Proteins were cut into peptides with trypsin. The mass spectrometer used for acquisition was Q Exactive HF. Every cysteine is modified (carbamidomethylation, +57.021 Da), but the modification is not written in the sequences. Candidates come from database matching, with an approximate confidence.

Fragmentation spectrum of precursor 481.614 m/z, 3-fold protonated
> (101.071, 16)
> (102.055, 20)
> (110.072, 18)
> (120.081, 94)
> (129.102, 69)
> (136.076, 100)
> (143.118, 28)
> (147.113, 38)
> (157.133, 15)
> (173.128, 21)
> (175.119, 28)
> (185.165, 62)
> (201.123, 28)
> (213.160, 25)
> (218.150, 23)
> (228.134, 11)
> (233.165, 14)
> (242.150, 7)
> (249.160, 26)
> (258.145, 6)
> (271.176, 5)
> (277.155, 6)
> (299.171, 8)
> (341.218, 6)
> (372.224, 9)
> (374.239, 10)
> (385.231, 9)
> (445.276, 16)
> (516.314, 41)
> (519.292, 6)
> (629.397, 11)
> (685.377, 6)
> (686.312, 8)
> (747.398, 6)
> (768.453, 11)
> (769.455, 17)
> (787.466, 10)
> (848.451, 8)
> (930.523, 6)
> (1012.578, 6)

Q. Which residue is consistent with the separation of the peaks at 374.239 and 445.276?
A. Gap 71.037: alanine (A), residue mass 71.037.

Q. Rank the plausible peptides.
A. LVAESGVGTIAAGVAK (99%)

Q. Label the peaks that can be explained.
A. E immonium 102.055 | y1-18 129.102 | y1 147.113 | a2 185.165 | y2-17 201.123 | b2 213.160 | y2 218.150 | internal AGV 228.134 | internal VGT 258.145 | internal AAGV 299.171 | y4 374.239 | y9-18^2 385.231 | y5 445.276 | y6 516.314 | y7 629.397 | y9-18 769.455 | y9 787.466 | y12-18 1012.578

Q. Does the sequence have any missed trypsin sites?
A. Zero.

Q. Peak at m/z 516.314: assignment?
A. m/z 516.314 is y6: the last 6 residues (AAGVAK), charge 1+.

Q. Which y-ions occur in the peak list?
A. y1, y2, y4, y5, y6, y7 and y9.